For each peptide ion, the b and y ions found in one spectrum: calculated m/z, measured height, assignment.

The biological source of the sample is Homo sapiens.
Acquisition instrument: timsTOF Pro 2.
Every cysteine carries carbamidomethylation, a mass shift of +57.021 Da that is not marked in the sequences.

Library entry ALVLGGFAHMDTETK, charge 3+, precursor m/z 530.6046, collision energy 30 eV
1) 431.192/100 y7++
2) 466.711/58 y8++
3) 593.278/69 y5
4) 597.266/64 y11++
5) 653.808/65 y12++
6) 724.318/63 y6
7) 861.377/33 y7
8) 932.414/7 y8
9) 1079.483/14 y9
10) 1136.504/23 y10
11) 1193.526/51 y11

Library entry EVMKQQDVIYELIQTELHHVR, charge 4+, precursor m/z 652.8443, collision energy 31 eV
1) 411.246/13 y3
2) 510.273/78 y8++
3) 548.305/47 y4
4) 566.815/53 y9++
5) 623.357/27 y10++
6) 661.389/35 y5
7) 687.878/45 y11++
8) 744.371/15 b6
9) 769.410/100 y12++
10) 790.432/16 y6
11) 825.952/14 y13++
12) 859.398/46 b7
13) 891.480/42 y7
14) 958.466/39 b8
15) 997.029/36 y16++
16) 1019.538/39 y8
17) 1132.622/9 y9
18) 1363.656/31 b11

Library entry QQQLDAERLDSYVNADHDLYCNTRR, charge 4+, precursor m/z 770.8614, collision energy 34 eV
1) 485.241/100 b8++
2) 491.748/56 y7++
3) 549.261/55 y8++
4) 617.791/57 y9++
5) 675.304/46 y10++
6) 684.331/22 b6
7) 767.844/68 y12++
8) 898.910/44 y14++
9) 942.426/62 y15++
10) 992.461/64 b17++
11) 1349.602/33 y10

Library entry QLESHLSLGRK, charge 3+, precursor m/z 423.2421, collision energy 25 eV
1) 360.235/47 y3
2) 405.751/34 y7++
3) 449.267/26 y8++
4) 473.319/47 y4
5) 513.788/28 y9++
6) 560.352/100 y5
7) 673.436/72 y6
8) 810.494/22 y7
9) 897.526/10 y8

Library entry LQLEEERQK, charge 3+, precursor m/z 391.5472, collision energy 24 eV
1) 242.150/24 b2
2) 345.182/25 y5++
3) 355.234/20 b3
4) 409.704/35 y6++
5) 431.272/50 y3
6) 466.246/20 y7++
7) 513.764/29 b8++
8) 530.275/26 y8++
9) 560.315/34 y4
10) 689.358/100 y5
11) 818.400/79 y6
12) 931.484/7 y7

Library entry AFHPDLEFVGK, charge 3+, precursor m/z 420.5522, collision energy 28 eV
1) 204.134/74 y2
2) 303.203/22 y3
3) 356.172/100 b3
4) 450.271/27 y4
5) 568.251/62 b5
6) 579.314/29 y5
7) 681.336/19 b6
8) 810.378/31 b7
9) 904.477/42 y8

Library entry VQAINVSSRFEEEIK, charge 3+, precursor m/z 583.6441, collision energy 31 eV
1) 228.134/24 b2
2) 260.197/20 y2
3) 299.171/26 b3
4) 389.239/11 y3
5) 475.751/16 y7++
6) 518.282/5 y4
7) 519.267/18 y8++
8) 562.783/21 y9++
9) 612.317/32 y10++
10) 625.367/11 b6
11) 647.325/8 y5
12) 669.338/25 y11++
13) 725.880/16 y12++
14) 761.399/100 y13++
15) 794.393/11 y6
16) 825.428/6 y14++
17) 950.494/6 y7
18) 1037.526/10 y8
19) 1124.558/8 y9
20) 1223.627/5 y10
21) 1337.670/12 y11